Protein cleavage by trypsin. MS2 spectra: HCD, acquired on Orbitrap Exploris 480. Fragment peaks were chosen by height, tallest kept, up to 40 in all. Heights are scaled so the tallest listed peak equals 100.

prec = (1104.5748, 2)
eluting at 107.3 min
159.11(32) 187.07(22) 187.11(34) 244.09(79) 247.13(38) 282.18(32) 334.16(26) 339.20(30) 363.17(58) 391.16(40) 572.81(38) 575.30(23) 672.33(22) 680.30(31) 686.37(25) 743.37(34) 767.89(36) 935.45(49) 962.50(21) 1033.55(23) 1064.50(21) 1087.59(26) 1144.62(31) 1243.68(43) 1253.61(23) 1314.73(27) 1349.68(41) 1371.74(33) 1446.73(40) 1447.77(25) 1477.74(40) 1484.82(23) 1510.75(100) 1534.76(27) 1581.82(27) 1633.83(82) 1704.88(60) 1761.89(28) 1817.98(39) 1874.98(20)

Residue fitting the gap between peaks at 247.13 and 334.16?
For a gap of 87.03, the match is serine (S), with residue mass 87.03.

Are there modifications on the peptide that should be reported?
Nope.

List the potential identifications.
DAGFPLAAIVGHAEQGVAGISVE
ID confidence: 0.90

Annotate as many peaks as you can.
1633.83 (b17) | 244.09 (b3) | 1704.88 (b18) | 363.17 (a4) | 1349.68 (b14) | 1477.74 (b15) | 391.16 (b4) | 1817.98 (y19) | 247.13 (y2) | 767.89 (b16^2) | 187.11 (int(SV)) | 743.37 (b8) | 159.11 (int(SV-CO)) | 282.18 (int(PLA)) | 1761.89 (b19) | 1534.76 (b16) | 334.16 (y3) | 1447.77 (y15-H2O) | 575.30 (y6) | 1253.61 (y13) | 187.07 (b2) | 672.33 (b7) | 1874.98 (b20)